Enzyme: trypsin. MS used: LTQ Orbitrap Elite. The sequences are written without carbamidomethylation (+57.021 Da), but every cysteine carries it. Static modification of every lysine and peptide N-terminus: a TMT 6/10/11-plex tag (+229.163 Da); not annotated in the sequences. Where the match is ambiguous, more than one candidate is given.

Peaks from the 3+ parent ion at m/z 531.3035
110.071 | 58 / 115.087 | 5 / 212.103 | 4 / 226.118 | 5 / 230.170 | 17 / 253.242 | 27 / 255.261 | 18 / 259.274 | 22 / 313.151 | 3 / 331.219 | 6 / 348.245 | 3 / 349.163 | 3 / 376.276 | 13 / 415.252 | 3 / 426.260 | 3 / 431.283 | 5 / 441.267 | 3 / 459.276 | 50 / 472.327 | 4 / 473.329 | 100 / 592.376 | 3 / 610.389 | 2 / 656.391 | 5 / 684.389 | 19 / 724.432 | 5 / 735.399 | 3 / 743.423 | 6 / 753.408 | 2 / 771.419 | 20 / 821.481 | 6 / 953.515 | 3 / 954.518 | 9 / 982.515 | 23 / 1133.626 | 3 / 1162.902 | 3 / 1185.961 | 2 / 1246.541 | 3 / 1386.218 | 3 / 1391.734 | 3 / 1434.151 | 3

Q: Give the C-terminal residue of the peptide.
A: K = lysine.

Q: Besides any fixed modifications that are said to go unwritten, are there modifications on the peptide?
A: None to report.

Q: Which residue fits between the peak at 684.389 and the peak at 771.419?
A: The step is 87.030; serine (S) has residue mass 87.032 and matches it.

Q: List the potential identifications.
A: TQPQSPNHPK
Confidence in the match: 99%
Next best: none close

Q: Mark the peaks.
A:
- y2, 473.329
- immonium H, 110.071
- b2, 459.276
- b7, 982.515
- b5, 771.419
- b4, 684.389
- whole tag, 230.170
- y1, 376.276
- a7, 954.518
- b1, 331.219
- a5, 743.423
- y5, 821.481
- a2, 431.283
- a4, 656.391
- y4, 724.432
- int. QP, 226.118
- int. PN, 212.103
- int. PQS, 313.151
- y3-H2O, 592.376
- y8, 1133.626
- b2-H2O, 441.267
- int. PNH, 349.163
- y3, 610.389
- b5-H2O, 753.408